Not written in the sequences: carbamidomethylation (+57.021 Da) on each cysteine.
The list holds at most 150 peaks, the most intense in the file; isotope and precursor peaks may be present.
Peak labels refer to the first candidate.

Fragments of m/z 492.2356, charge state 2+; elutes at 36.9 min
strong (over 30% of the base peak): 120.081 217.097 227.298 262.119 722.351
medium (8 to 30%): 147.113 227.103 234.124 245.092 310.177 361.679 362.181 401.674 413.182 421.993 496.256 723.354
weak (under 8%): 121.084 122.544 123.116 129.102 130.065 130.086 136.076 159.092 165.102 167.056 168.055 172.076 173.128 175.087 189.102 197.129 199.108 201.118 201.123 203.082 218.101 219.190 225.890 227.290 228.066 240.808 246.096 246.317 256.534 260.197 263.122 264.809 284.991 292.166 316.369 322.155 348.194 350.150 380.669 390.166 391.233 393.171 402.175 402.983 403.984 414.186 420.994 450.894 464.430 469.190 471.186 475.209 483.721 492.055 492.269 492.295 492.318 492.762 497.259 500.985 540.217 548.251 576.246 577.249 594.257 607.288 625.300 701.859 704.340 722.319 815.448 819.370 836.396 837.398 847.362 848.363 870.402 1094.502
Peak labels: {"147.113": "y1 +K", "310.177": "y2 +Y", "496.256": "y3 +W", "625.300": "y4 +E", "722.351": "y5 +P", "361.679": "y5 2+", "836.396": "y6 +N", "262.119": "b2 +FN", "129.102": "y1-H2O", "130.086": "y1-NH3", "292.166": "y2-H2O", "607.288": "y4-H2O", "704.340": "y5-H2O", "819.370": "y6-NH3", "245.092": "b2-NH3", "471.186": "b4-NH3", "234.124": "a2", "483.721": "p-NH3 2+", "199.108": "int. PE-CO", "227.103": "int. PE", "322.155": "int. WY-CO", "350.150": "int. WY", "413.182": "int. PEW", "576.246": "int. PEWY", "120.081": "imm(F)", "136.076": "imm(Y)", "159.092": "imm(W)", "121.084": "imm(F) isotope", "246.096": "b2-NH3 isotope", "263.122": "b2 isotope", "362.181": "y5 2+ isotope", "414.186": "int. PEW isotope", "497.259": "y3 isotope", "577.249": "int. PEWY isotope", "723.354": "y5 isotope", "837.398": "y6 isotope"}
Best hit: FNPEWYK
Confidence: 0.99
Calculated mass: 982.4549 Da
Mass error: +1.8 ppm
Bond coverage: 6 of 6
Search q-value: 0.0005
From protein: Ectonucleotide pyrophosphatase/phosphodiesterase family member 1 (ENPP1, P22413)
Neutral mass: 982.457 Da
Order taken from the database: none

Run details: Sample source (organism): Homo sapiens. Tissue was pulverised and extracted in RIPA buffer. EVs were isolated by collagenase digestion, size exclusion chromatography and density gradient ultracentrifugation. Digestion used the PreOmics iST kit (Lys-C/trypsin). Label-free LC-MS/MS was run on an Orbitrap Exploris 480. For digestion, trypsin was used. The spectra come from Orbitrap Exploris 480, and fragmentation was by HCD.